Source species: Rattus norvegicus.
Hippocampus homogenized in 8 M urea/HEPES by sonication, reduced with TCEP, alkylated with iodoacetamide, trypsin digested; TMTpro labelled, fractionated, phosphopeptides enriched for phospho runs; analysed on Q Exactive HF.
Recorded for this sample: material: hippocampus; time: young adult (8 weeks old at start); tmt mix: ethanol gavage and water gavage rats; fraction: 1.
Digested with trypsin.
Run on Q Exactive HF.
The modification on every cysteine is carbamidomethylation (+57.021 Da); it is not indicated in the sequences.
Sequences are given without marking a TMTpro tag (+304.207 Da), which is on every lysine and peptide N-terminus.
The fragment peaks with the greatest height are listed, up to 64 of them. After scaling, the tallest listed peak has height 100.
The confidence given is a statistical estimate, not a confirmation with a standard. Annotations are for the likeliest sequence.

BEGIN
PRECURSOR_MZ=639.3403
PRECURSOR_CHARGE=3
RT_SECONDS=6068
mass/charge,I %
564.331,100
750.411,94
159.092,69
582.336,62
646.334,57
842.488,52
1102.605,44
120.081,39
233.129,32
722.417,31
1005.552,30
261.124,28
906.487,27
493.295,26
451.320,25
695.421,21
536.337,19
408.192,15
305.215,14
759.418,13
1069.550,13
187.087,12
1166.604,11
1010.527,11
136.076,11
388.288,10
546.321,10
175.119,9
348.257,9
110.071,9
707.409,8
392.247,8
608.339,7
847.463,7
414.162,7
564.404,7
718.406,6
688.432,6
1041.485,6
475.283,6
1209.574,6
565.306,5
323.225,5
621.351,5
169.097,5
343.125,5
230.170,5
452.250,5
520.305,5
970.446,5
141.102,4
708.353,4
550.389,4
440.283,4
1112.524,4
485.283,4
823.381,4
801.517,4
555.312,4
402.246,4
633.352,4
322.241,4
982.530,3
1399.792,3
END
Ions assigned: y1 (175.119), y3 (402.246), y5 (646.334), y6 (759.418), y7 (906.487), y8 (1069.550), y9 (1166.604), b1 (392.247), b2 (493.295), b3 (564.331), b4 (750.411), b5 (847.463), b6 (1010.527), y4-CH4SO (485.283), y5-CH4SO (582.336), y6-CH4SO (695.421), y7-CH4SO (842.488), y8-CH4SO (1005.552), y9-CH4SO (1102.605), b2-H2O (475.283), b3-H2O (546.321), a3 (536.337), a4 (722.417), a6 (982.530), int. PY-CO (233.129), int. PY (261.124), int. PYF (408.192), immonium F (120.081), immonium Y (136.076), immonium W (159.092), whole tag (305.215)
Peptide candidates:
1. STAWPYFLPM(ox)LNR (99%)
Mods: oxidation on M10; Elemental formula: C84[13C]7H135N19[15N]2O22S; Monoisotopic mass: 1914.9987 Da; Error: +0.2 ppm; Explained intensity: 81%; Backbone bonds with an ion: 10 of 12; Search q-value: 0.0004; Source protein: V-type proton ATPase subunit H (Atp6v1h, A0A8I5ZWI2); Protein's organism: Rattus norvegicus; Measured neutral mass: 1914.999 Da